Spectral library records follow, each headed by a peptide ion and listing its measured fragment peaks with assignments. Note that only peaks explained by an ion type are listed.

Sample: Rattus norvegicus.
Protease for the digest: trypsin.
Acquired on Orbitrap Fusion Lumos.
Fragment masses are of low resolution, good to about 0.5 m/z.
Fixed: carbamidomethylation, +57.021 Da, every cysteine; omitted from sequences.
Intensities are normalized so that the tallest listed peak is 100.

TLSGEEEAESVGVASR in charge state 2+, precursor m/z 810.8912
333.29   40.8 [y3]
489.29   82.5 [y5]
490.41   24.5 [y5 isotope]
675.41   52.8 [y7]
676.55   29.9 [y7 isotope]
801.73   100.0 [p-H2O²⁺]
875.51   29.0 [y9]
946.23   28.2 [b9]
1004.66   29.0 [y10]
1133.60   28.3 [y11]
1288.79   35.0 [b13]
Confidence: almost certain